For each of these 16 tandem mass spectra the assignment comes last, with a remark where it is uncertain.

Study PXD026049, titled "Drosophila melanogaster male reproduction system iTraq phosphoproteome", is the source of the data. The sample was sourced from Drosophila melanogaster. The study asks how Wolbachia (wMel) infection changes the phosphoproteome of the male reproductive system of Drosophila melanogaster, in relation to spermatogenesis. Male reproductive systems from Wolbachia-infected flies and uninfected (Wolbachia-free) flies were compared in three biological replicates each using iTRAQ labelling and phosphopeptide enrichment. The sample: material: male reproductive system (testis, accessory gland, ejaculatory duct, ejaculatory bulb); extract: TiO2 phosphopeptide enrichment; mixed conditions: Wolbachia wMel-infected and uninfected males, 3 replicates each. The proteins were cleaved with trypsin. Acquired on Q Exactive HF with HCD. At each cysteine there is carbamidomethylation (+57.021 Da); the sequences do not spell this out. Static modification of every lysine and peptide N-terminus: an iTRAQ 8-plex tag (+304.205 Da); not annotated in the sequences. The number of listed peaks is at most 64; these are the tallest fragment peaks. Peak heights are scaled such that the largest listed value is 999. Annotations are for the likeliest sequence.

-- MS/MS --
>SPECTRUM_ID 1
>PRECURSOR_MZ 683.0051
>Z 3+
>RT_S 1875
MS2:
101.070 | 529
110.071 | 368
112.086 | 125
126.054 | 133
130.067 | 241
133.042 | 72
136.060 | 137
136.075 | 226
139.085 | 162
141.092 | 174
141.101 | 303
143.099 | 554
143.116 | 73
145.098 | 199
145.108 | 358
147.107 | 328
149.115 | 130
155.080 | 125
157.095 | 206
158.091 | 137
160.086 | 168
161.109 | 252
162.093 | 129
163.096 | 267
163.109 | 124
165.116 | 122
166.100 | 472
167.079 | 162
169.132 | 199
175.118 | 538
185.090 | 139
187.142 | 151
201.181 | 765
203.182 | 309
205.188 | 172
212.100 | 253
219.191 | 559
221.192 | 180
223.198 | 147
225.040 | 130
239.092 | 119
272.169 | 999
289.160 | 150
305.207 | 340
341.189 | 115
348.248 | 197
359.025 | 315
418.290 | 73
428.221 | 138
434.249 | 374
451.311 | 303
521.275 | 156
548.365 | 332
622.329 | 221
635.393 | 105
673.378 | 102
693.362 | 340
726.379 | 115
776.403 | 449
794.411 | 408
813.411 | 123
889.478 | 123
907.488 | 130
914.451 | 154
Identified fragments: imm Q at 101.07 | imm R-NH3 at 112.09 | y1-NH3 at 158.09 | y1 at 175.12 | y2 at 272.17 | cleaved tag at 305.21 | y3-H3PO4 at 341.19 | y4-H3PO4 at 428.22 | b1 at 434.25 | b2 at 521.28 | b3 at 622.33 | b4 at 693.36 | y7-H3PO4 at 726.38 | b5-H2O at 776.40 | b5 at 794.41 | y8-H3PO4 at 813.41 | b6-H2O at 889.48 | b6 at 907.49 | y9-H3PO4 at 914.45
Call: ESTATIQTSGLQSS[+79.9663]PR
Conf.: high, 95%
Alternative assignments: ESTATIQTSGLQS[+79.9663]SPR (very low, 5%)

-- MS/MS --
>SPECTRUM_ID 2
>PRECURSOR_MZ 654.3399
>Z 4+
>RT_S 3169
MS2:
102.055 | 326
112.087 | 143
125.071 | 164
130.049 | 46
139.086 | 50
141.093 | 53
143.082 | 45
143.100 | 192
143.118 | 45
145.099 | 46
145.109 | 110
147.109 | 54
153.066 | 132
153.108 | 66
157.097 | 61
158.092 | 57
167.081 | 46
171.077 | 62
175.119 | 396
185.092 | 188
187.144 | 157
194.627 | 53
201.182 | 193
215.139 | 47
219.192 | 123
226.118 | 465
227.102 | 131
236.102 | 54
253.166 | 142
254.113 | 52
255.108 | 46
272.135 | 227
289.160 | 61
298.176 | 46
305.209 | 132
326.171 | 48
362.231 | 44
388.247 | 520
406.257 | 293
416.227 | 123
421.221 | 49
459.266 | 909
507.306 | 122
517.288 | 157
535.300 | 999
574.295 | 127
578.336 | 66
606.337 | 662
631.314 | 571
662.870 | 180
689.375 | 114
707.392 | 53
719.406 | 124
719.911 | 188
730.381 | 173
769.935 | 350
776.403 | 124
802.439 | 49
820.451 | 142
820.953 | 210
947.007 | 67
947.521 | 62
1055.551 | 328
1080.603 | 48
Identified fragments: imm E at 102.06 | imm R-NH3 at 112.09 | internal VG at 157.10 | y1-NH3 at 158.09 | y1 at 175.12 | internal TL-CO at 187.14 | internal TL at 215.14 | internal PE at 227.10 | y2-NH3 at 272.14 | y2 at 289.16 | internal PEV at 326.17 | b1 at 406.26 | y4 at 459.27 | a2 at 507.31 | b2-H2O at 517.29 | b2 at 535.30 | y5 at 574.30 | a3 at 578.34 | b3 at 606.34 | y6 at 631.31 | y12^2 at 662.87 | b4-H2O at 689.38 | b4 at 707.39 | y13^2 at 719.41 | y13^2 isotope at 719.91 | y7 at 730.38 | y14^2 at 769.94 | b5-H3PO4 at 776.40 | y15^2 at 820.45 | y15^2 isotope at 820.95 | y10 at 1055.55
Call: TEATS[+79.9663]TTTLLRPEVVGDAVNR
Conf.: moderate, 70%
Alternative assignments: TEATST[+79.9663]TTLLRPEVVGDAVNR (very low, 15%); TEAT[+79.9663]STTTLLRPEVVGDAVNR (very low, 10%); TEATSTT[+79.9663]TLLRPEVVGDAVNR (very low, 5%)

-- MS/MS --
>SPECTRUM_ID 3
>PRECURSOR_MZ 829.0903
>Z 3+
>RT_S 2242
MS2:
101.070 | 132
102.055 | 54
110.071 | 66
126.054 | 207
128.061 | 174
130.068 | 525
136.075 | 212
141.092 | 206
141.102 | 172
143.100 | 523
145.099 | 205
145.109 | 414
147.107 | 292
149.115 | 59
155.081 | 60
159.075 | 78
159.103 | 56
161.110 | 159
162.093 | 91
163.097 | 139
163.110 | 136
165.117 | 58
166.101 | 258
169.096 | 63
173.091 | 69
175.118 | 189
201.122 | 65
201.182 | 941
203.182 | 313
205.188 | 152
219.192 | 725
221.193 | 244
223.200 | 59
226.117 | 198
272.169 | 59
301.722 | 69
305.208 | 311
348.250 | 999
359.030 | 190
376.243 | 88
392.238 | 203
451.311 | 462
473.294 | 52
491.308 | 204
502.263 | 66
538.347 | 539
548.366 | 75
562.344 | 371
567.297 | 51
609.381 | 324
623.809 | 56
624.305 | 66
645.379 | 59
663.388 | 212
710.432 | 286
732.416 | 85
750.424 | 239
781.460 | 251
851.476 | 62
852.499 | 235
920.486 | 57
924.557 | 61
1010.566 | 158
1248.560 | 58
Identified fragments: imm E at 102.06 | cleaved tag at 305.21 | b1 at 392.24 | y1 at 451.31 | b2-H2O at 473.29 | b2 at 491.31 | y2 at 538.35 | b3 at 562.34 | y3 at 609.38 | b4-H2O at 645.38 | b4 at 663.39 | y4 at 710.43 | b5-H2O at 732.42 | b5 at 750.42 | y5 at 781.46 | b6 at 851.48 | y6 at 852.50 | b7-H3PO4 at 920.49 | y8 at 1010.57 | b9 at 1248.56
Call: SVATSTS[+79.9663]TENLSAAATASK
Conf.: moderate, 75%
Alternative assignments: SVATSTST[+79.9663]ENLSAAATASK (very low, 15%); SVATST[+79.9663]STENLSAAATASK (very low, 5%)

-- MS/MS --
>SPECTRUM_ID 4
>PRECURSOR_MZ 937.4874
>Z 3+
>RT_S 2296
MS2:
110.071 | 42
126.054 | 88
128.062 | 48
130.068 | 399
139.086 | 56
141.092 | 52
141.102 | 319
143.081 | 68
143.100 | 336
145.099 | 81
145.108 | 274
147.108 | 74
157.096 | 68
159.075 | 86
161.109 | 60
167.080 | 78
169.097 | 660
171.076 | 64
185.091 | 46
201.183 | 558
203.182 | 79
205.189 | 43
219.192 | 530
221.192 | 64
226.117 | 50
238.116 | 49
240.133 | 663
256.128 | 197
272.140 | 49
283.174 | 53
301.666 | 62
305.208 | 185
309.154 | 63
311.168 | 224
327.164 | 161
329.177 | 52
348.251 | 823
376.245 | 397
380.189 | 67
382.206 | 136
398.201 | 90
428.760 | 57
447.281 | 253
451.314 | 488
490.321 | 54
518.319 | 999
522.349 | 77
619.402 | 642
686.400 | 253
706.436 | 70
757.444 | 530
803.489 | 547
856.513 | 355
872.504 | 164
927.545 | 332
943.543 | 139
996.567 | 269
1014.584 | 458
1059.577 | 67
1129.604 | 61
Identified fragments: internal AP-CO at 141.10 | internal AA at 143.08 | internal SP-CO at 157.10 | internal AS at 159.08 | internal SP-H2O at 167.08 | internal AP at 169.10 | internal SP at 185.09 | internal ASP-H2O at 238.12 | internal AAP at 240.13 | internal ASP at 256.13 | cleaved tag at 305.21 | internal AAPA at 311.17 | internal ASPA at 327.16 | internal AVAS at 329.18 | a1 at 348.25 | b1 at 376.25 | internal PAAAA at 382.21 | b2 at 447.28 | y1 at 451.31 | a3 at 490.32 | b3 at 518.32 | y2 at 522.35 | y3 at 619.40 | b5 at 686.40 | y4 at 706.44 | b6 at 757.44 | y5 at 803.49 | b7 at 856.51 | y6-H3PO4 at 872.50 | b8 at 927.55 | y7-H3PO4 at 943.54 | b9-H2O at 996.57 | b9 at 1014.58 | y9-H3PO4 at 1129.60
Call: AAAPAAVASPAAAATSADAS[+79.9663]PSPAK
Conf.: very high, 98%

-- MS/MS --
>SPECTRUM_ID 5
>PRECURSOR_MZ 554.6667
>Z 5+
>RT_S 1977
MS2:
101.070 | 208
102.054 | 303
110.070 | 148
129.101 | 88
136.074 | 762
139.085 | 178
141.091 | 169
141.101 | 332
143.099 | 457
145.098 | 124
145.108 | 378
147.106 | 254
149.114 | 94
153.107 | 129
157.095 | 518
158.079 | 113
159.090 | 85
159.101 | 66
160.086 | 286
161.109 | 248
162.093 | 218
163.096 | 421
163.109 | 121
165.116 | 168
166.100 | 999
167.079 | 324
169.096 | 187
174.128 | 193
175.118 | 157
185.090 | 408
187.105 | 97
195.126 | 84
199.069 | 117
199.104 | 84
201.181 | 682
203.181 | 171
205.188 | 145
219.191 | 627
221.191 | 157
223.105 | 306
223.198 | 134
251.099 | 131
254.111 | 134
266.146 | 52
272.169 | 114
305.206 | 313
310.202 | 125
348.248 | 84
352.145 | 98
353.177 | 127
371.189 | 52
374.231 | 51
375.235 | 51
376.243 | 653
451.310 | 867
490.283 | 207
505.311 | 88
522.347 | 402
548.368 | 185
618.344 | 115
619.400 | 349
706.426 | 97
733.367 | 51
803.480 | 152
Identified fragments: imm Q at 101.07 | imm E at 102.05 | imm Y at 136.07 | cleaved tag at 305.21 | y3^2 at 310.20 | a1 at 348.25 | internal SYT at 352.15 | internal PSPA at 353.18 | internal SPSV at 371.19 | b1 at 376.24 | y1 at 451.31 | b2 at 490.28 | y2 at 522.35 | b3 at 618.34 | y3 at 619.40 | y4 at 706.43 | b4 at 733.37 | y5 at 803.48
Call: ANQDS[+79.9663]DTESPSVSYTPSPAK
Conf.: low, 40%
Alternative assignments: ANQDSDTES[+79.9663]PSVSYTPSPAK (very low, 15%); ANQDSDTESPSVSY[+79.9663]TPSPAK (very low, 15%); ANQDSDT[+79.9663]ESPSVSYTPSPAK (very low, 10%)

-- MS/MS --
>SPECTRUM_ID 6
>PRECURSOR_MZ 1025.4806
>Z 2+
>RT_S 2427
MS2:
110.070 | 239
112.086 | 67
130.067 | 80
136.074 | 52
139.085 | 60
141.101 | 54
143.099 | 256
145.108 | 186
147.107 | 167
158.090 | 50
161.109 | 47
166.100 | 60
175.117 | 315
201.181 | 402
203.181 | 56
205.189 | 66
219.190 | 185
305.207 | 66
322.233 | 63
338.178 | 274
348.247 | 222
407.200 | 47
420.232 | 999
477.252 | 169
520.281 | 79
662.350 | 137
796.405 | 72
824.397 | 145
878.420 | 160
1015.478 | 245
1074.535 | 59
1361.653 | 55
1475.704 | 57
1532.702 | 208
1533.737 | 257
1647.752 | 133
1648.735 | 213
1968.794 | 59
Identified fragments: imm H at 110.07 | imm R-NH3 at 112.09 | imm Y at 136.07 | y1-NH3 at 158.09 | y1 at 175.12 | cleaved tag at 305.21 | y2 at 338.18 | y3-H3PO4 at 407.20 | b1 at 420.23 | b2 at 477.25 | y4-H3PO4 at 520.28 | y6-H3PO4 at 662.35 | a5 at 796.41 | b5 at 824.40 | y8-H3PO4 at 878.42 | y9-H3PO4 at 1015.48 | b7 at 1074.54 | b10 at 1361.65 | y13-H3PO4 at 1475.70 | y14-H3PO4 at 1532.70
Call: DGPSYIHSEAALS[+79.9663]YR
Conf.: very high, 99%

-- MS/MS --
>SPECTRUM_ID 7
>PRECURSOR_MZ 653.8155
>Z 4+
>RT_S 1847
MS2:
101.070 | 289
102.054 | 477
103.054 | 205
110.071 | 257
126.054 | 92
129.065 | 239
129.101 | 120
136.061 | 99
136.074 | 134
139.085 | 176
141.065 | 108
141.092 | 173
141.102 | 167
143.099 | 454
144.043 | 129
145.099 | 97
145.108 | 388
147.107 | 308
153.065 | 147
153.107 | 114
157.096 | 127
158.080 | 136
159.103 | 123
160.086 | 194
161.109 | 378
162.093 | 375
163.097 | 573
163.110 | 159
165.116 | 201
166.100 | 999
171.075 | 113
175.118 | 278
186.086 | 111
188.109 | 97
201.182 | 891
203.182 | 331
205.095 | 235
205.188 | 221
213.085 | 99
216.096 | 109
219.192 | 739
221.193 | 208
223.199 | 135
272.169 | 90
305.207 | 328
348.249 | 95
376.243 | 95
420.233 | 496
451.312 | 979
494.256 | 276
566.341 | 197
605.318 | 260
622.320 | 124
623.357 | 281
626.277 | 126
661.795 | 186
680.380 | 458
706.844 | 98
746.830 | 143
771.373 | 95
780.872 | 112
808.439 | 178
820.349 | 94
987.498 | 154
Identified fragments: imm E at 102.05 | internal GAG at 186.09 | cleaved tag at 305.21 | b1 at 420.23 | y1 at 451.31 | b7-H3PO4^2 at 494.26 | y2 at 566.34 | y3 at 623.36 | b9-H2O^2 at 626.28 | b10-H2O^2 at 661.80 | y4 at 680.38 | y12-H2O^2 at 706.84 | y6 at 808.44 | b13-H2O^2 at 820.35 | b7-H3PO4 at 987.50
Call: DARPSSS[+79.9663]PSASTEFGAGGDK
Conf.: low, 55%
Alternative assignments: DARPSS[+79.9663]SPSASTEFGAGGDK (very low, 15%); DARPS[+79.9663]SSPSASTEFGAGGDK (very low, 10%)

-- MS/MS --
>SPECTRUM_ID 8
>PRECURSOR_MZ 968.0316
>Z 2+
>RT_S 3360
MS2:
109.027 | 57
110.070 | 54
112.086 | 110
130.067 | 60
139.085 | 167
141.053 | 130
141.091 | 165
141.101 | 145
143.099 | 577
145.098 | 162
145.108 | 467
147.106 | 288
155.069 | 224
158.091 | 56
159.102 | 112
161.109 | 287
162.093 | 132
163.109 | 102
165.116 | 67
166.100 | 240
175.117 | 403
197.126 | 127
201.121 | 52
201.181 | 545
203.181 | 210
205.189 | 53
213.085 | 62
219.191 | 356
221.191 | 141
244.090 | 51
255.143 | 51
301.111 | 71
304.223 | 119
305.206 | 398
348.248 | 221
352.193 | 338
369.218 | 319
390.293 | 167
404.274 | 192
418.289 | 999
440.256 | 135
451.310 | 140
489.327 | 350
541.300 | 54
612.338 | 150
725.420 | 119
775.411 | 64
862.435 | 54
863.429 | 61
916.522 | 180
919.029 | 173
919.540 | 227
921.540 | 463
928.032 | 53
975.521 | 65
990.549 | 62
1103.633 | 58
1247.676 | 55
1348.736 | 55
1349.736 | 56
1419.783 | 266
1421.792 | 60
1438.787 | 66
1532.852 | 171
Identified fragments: imm R-NH3 at 112.09 | y1-NH3 at 158.09 | y1 at 175.12 | y2-NH3 at 255.14 | y3-NH3 at 352.19 | y3 at 369.22 | a1 at 390.29 | b1 at 418.29 | y4 at 440.26 | b2 at 489.33 | y5 at 541.30 | y6 at 612.34 | y7 at 725.42 | b7-H3PO4 at 916.52 | prec-H3PO4^2 at 919.03 | y9 at 921.54 | y11-H3PO4 at 1103.63 | y14-H3PO4 at 1348.74 | y14-H3PO4 isotope at 1349.74 | y15-H3PO4 at 1419.78
Call: IATGSLS[+79.9663]PVLATAPPR
Conf.: high, 95%

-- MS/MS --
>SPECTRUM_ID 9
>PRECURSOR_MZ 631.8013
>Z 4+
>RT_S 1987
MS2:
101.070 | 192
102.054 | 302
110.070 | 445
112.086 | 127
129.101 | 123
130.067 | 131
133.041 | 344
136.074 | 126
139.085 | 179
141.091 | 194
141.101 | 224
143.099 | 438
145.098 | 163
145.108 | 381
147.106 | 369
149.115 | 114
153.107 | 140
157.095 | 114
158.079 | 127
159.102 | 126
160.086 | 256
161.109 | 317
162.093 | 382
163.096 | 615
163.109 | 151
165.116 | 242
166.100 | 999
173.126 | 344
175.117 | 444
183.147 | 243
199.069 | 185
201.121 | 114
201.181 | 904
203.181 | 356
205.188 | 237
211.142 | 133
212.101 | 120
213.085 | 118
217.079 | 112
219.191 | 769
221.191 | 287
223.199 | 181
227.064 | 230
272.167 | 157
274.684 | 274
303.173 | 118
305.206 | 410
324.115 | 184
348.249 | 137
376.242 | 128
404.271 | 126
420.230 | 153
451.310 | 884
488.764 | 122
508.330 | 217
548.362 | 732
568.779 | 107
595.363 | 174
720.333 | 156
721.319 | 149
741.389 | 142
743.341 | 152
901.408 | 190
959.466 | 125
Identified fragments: imm E at 102.05 | imm R-NH3 at 112.09 | imm C(cam) at 133.04 | y2^2 at 274.68 | cleaved tag at 305.21 | y1 at 451.31 | b6^2 at 488.76 | y2 at 548.36 | b7^2 at 568.78 | b10^2 at 743.34
Call: TGLREDCFSDEDSCPK
Conf.: high, 90%

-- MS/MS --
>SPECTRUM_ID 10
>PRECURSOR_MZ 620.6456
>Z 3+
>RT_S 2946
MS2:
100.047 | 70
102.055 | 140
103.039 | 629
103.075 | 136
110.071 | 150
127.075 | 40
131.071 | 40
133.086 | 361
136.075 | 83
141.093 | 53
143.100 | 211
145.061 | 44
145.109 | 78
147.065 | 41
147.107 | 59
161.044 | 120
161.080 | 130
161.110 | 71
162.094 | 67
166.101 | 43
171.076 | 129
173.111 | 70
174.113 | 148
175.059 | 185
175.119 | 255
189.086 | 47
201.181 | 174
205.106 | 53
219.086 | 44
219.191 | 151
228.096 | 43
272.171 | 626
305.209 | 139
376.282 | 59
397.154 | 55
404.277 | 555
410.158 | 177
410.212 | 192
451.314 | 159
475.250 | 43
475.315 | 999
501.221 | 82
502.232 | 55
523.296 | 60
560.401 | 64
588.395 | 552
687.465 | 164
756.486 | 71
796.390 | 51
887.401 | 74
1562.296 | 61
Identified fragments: imm E at 102.06 | internal GS at 145.06 | internal ST-H2O at 171.08 | y1 at 175.12 | internal ST at 189.09 | y2 at 272.17 | cleaved tag at 305.21 | a1 at 376.28 | b1 at 404.28 | b2 at 475.32 | y4-H3PO4 at 501.22 | a3 at 560.40 | b3 at 588.40 | b4 at 687.47 | b5-H2O at 756.49 | y8-H3PO4 at 887.40
Call: VAIVSTGSELCS[+79.9663]PR
Conf.: high, 95%

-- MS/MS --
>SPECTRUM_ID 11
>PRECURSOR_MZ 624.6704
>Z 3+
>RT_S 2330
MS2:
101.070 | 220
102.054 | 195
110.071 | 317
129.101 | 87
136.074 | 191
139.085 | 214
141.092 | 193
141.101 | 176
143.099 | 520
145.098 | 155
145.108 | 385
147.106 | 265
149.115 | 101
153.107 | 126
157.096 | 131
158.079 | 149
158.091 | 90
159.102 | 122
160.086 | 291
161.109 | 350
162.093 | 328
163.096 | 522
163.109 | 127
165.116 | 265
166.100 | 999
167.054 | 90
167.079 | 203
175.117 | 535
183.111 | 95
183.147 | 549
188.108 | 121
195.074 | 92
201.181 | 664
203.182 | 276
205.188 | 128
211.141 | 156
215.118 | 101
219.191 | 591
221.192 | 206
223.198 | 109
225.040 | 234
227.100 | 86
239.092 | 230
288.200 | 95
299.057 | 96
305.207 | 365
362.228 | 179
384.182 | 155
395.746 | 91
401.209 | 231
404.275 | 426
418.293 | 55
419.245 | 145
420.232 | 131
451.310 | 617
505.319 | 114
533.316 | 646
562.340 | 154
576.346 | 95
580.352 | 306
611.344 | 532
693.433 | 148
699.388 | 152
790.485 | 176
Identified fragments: imm E at 102.05 | cleaved tag at 305.21 | y4^2 at 395.75 | b1 at 404.28 | y1 at 451.31 | a2 at 505.32 | b2 at 533.32 | y2-H2O at 562.34 | y2 at 580.35 | y3 at 693.43 | b4-H3PO4 at 699.39 | y4 at 790.49
Call: VEPS[+79.9663]PSTPLEK
Conf.: high, 85%
Alternative assignments: VEPSPST[+79.9663]PLEK (very low, 10%); VEPSPS[+79.9663]TPLEK (very low, 5%)

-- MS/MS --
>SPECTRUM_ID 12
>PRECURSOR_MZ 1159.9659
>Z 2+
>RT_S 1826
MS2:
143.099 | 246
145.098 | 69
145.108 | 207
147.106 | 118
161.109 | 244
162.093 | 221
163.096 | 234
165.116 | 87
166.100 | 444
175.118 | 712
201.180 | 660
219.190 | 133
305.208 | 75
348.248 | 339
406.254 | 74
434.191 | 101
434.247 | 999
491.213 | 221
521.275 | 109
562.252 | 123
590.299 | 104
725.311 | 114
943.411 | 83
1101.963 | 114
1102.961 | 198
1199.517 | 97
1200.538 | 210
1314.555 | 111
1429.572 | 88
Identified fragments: y1 at 175.12 | cleaved tag at 305.21 | a1 at 406.25 | y4 at 434.19 | b1 at 434.25 | y5 at 491.21 | b2 at 521.28 | y6 at 562.25 | b3-H3PO4 at 590.30 | y7 at 725.31 | y9 at 943.41 | y11 at 1199.52 | y12 at 1314.56 | y13 at 1429.57
Call: ESS[+79.9663]SDDDQQAFYAGGSDR
Conf.: moderate, 65%
Alternative assignments: ESSS[+79.9663]DDDQQAFYAGGSDR (very low, 30%)

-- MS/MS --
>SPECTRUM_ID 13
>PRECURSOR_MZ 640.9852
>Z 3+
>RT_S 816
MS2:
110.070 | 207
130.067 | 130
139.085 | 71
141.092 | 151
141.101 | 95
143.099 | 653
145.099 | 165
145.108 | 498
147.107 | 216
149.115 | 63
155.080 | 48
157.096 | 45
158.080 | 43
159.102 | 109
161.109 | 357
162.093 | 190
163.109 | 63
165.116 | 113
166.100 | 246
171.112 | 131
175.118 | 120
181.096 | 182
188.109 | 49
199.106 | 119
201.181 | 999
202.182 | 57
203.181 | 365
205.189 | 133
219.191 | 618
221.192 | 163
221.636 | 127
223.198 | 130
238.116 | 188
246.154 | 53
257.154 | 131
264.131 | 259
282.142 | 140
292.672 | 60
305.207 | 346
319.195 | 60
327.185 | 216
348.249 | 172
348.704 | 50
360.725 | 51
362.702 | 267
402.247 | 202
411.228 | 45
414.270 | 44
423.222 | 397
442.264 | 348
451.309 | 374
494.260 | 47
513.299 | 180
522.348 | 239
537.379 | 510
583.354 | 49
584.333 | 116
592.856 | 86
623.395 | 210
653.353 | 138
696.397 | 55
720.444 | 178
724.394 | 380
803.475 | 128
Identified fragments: imm H at 110.07 | b1^2 at 221.64 | b2^2 at 257.15 | b3^2 at 292.67 | cleaved tag at 305.21 | b4-H3PO4^2 at 327.19 | y4^2 at 360.73 | b5-H3PO4^2 at 362.70 | y5-H3PO4^2 at 402.25 | b6-H3PO4^2 at 411.23 | a1 at 414.27 | b1 at 442.26 | y1 at 451.31 | b2 at 513.30 | y2 at 522.35 | b3 at 584.33 | y3 at 623.40 | b4-H3PO4 at 653.35 | y4 at 720.44 | b5-H3PO4 at 724.39 | y5-H3PO4 at 803.48
Call: HAAS[+79.9663]APTT[+79.9663]PTAK
Conf.: high, 95%

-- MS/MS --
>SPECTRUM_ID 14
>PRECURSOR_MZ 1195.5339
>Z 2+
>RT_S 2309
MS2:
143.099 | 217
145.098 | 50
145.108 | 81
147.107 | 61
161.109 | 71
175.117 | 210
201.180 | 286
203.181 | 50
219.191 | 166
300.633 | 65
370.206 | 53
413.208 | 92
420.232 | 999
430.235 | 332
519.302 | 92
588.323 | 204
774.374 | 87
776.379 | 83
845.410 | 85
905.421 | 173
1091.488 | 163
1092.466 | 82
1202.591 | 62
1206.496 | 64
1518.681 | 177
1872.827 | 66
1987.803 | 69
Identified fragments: y1 at 175.12 | y4-NH3 at 413.21 | b1 at 420.23 | y4 at 430.24 | b2 at 519.30 | b3-H3PO4 at 588.32 | y8 at 776.38 | y9 at 905.42 | y11 at 1091.49 | y15 at 1518.68 | y19-H3PO4 at 1872.83
Call: DVS[+79.9663]GEALQDADEASSTPTGR
Conf.: high, 90%

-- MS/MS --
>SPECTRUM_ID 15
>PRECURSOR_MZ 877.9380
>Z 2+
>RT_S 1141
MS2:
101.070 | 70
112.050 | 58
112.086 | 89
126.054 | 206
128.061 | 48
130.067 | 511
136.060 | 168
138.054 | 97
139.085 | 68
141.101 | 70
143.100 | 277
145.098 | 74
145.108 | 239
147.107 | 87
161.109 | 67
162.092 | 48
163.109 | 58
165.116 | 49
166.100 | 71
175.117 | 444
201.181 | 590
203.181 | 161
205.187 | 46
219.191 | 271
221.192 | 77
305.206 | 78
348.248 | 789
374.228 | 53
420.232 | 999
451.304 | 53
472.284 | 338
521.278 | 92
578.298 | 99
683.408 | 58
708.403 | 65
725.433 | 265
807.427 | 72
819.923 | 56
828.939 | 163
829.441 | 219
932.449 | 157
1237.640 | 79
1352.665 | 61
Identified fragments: imm R-NH3 at 112.09 | y1 at 175.12 | cleaved tag at 305.21 | b1 at 420.23 | y4 at 472.28 | b2 at 521.28 | b3 at 578.30 | y6-NH3 at 708.40 | y6 at 725.43 | prec-H3PO4^2 at 828.94 | prec-H3PO4^2 isotope at 829.44 | b7-H3PO4 at 932.45 | y12-H3PO4 at 1237.64
Call: DTGPSTS[+79.9663]PRPSLR
Conf.: high, 90%
Alternative assignments: DTGPS[+79.9663]TSPRPSLR (very low, 5%)

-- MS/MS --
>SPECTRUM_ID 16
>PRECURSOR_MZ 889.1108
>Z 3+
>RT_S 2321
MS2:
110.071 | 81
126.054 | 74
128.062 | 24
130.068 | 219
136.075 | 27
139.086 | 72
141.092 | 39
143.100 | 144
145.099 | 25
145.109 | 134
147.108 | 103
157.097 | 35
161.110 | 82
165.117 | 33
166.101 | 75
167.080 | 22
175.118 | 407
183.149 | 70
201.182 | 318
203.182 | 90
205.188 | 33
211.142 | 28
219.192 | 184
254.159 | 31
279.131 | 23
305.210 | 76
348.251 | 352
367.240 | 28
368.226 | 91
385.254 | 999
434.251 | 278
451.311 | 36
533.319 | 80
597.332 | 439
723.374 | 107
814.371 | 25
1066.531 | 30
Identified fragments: y1 at 175.12 | internal PI-CO at 183.15 | internal PI at 211.14 | internal PR at 254.16 | cleaved tag at 305.21 | y3-H2O at 367.24 | y3-NH3 at 368.23 | y3 at 385.25 | b1 at 434.25 | b2 at 533.32 | y5 at 597.33
Call: EVTTQTTNS[+79.9663]PRPIGSDPDPLR
Conf.: very low, 25%
Alternative assignments: EVT[+79.9663]TQTTNSPRPIGSDPDPLR (very low, 20%); EVTT[+79.9663]QTTNSPRPIGSDPDPLR (very low, 15%); EVTTQT[+79.9663]TNSPRPIGSDPDPLR (very low, 10%)